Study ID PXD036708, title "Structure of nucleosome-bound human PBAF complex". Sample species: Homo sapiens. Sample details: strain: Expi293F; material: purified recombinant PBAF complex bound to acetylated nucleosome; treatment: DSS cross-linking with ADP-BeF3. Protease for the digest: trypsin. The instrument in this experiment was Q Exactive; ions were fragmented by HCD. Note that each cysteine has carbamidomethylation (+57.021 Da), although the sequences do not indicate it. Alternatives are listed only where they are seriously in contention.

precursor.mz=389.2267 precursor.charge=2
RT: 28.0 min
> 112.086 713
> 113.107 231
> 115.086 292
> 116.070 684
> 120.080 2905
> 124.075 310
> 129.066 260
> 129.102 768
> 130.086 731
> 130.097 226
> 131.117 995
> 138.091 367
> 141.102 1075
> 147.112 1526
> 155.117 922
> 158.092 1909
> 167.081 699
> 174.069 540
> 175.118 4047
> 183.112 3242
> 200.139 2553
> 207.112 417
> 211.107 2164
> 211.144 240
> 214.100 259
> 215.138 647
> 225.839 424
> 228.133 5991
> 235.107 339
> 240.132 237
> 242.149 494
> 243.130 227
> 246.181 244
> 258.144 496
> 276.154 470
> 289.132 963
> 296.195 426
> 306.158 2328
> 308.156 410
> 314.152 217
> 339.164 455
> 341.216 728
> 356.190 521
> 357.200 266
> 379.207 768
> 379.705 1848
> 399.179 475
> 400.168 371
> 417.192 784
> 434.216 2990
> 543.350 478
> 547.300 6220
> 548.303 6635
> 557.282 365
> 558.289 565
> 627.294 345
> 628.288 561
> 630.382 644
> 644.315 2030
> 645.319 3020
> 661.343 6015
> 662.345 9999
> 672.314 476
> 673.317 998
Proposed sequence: FSSPIVK (confidence 90%)
Precursor mass error: -5.6 ppm
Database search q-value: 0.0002
Protein match: Nuclear pore complex protein Nup153 (NUP153, P49790)
Taxon: Homo sapiens
Matched peaks:
147.112	y1
246.181	y2
543.350	y5
630.382	y6
235.107	b2
129.102	y1-H2O
130.086	y1-NH3
207.112	a2
120.080	imm. F